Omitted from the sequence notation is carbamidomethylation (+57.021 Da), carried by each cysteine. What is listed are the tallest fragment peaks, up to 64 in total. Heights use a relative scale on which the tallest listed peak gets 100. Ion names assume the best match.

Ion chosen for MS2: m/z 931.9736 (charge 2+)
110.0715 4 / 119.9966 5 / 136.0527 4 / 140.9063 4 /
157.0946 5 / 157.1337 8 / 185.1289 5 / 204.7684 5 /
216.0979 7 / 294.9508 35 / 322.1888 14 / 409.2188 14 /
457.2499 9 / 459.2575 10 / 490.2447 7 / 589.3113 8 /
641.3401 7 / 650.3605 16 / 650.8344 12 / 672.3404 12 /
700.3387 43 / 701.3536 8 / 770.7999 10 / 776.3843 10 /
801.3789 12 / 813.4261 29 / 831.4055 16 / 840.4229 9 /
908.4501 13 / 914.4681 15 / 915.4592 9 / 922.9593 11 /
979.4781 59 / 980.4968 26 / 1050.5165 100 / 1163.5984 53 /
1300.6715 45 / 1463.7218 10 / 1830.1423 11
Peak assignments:
322.19	y2
409.22	y3
650.36	y5
908.45	y7
979.48	y8
490.24	y8^2+
1050.52	y9
1163.60	y10
1300.67	y11
650.83	y11^2+
1463.72	y12
185.13	b2
700.34	b6
813.43	b7
831.41	y14-NH3^2+
157.13	a2
672.34	a6
922.96	precursor-H2O^2+
216.10	internal-QS
110.07	immonium H
Plausible peptides:
  ALQSYHLAAEEQLSFR (prob. 99%)
Mods: none
Calculated mass: 1861.9323 Da
Precursor error: +0.2 ppm
Protein match: T-cell surface glycoprotein CD1e, membrane-associated (CD1E, P15812)
Protein positions: 23-38
Organism: Homo sapiens
Stretches of unproven order: A1-L2, Q3-S4, Q12-L13, F15-R16

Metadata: Sample source (organism): Homo sapiens. For these spectra the fragmentation method was HCD.